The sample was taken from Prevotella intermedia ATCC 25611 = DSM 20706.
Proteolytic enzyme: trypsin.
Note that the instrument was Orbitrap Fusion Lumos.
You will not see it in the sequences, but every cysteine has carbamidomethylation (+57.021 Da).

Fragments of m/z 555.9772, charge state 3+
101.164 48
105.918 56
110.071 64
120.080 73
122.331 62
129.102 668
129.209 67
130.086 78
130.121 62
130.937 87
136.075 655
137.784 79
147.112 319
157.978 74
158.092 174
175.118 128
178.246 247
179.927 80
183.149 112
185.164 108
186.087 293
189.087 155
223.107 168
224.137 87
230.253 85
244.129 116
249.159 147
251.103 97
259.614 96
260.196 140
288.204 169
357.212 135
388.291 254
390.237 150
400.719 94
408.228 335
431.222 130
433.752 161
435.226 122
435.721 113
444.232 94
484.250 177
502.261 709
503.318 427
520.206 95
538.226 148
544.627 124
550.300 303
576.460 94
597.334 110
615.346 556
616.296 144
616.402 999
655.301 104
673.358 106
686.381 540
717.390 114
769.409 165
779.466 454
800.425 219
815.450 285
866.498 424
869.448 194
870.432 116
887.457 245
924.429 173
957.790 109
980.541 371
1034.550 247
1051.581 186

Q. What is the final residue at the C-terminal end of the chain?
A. It is lysine (K).

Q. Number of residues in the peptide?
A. Number of residues: 15.

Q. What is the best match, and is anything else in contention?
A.
1. KSQSAIANSYIDKLK (0.99)

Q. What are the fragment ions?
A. 129.10 (y1-H2O), 130.09 (y1-NH3), 136.08 (imm Y), 147.11 (y1), 158.09 (internal AN-CO), 186.09 (internal AN), 223.11 (internal SY-CO), 244.13 (internal DK), 251.10 (internal SY), 260.20 (y2), 357.21 (internal IDK), 388.29 (y3), 390.24 (y6^2+), 400.72 (b8^2+), 431.22 (b4), 433.75 (y7^2+), 435.23 (b9-H2O^2+), 435.72 (b9-NH3^2+), 444.23 (b9^2+), 484.25 (b5-H2O), 502.26 (b5), 503.32 (y4), 550.30 (prec-NH3^3+), 597.33 (b6-H2O), 615.35 (b6), 616.40 (y5), 686.38 (b7), 717.39 (y13-NH3^2+), 769.41 (y14^2+), 779.47 (y6), 800.43 (b8), 866.50 (y7), 869.45 (b9-H2O), 870.43 (b9-NH3), 887.46 (b9), 980.54 (y8), 1034.55 (y9-NH3), 1051.58 (y9)

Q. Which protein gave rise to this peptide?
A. Uncharacterized protein (CTI18_05455, A0A2G8IBA3), residues 643 to 657 (not unique: other genes encoding it, 8).